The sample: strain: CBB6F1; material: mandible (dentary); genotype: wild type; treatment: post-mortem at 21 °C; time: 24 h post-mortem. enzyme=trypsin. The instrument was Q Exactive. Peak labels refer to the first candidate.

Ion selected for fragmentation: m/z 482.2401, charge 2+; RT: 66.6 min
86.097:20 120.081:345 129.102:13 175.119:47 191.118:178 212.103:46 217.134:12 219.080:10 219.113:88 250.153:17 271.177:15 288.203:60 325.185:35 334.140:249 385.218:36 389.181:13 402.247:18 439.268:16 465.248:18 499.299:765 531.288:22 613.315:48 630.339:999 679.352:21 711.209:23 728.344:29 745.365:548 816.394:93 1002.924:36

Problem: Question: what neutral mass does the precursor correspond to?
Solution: From (m/z − 1.00728) × 2 we get 962.466 Da.

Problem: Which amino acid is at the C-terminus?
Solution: R = arginine.

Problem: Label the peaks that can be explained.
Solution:
175.119	y1
288.203	y2
402.247	y3
499.299	y4
250.153	y4++
630.339	y5
745.365	y6
219.113	b2
334.140	b3
271.177	y2-NH3
385.218	y3-NH3
613.315	y5-NH3
728.344	y6-NH3
191.118	a2
212.103	internal PN
325.185	internal PNL
86.097	Imm-L/I
120.081	Imm-F

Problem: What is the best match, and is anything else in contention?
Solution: FADMPNLR
Probability correct: 99%

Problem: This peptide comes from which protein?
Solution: Mimecan (Ogn, Q62000), residues 139 to 146.

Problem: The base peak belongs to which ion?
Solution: The peak at m/z 630.339 is y5: the last 5 residues (MPNLR), charge 1+.

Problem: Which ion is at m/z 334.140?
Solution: At m/z 334.140 the ion is b3, which denotes the first 3 residues (FAD), charge 1+.

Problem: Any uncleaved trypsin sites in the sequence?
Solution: No, none.